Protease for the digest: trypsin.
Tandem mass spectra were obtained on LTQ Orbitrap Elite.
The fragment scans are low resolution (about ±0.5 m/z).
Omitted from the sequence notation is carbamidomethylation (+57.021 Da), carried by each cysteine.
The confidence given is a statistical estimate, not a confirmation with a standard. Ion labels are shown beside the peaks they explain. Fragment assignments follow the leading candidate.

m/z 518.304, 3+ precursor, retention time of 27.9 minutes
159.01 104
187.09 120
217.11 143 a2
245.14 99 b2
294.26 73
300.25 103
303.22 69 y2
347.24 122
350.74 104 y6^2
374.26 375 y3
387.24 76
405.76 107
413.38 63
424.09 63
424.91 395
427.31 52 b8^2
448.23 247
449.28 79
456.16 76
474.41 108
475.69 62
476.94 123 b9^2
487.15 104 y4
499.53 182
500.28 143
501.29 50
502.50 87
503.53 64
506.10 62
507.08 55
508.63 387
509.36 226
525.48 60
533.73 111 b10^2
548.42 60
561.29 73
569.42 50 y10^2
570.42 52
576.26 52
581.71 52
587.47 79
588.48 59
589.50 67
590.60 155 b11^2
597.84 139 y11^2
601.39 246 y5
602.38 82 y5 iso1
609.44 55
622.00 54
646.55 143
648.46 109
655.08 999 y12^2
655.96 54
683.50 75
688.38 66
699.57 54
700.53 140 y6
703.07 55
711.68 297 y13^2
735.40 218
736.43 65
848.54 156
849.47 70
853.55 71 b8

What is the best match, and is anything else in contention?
{"MLNGKPLVVNIAQR": "99%"}

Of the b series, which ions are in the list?
b2, b8, b9, b10 and b11.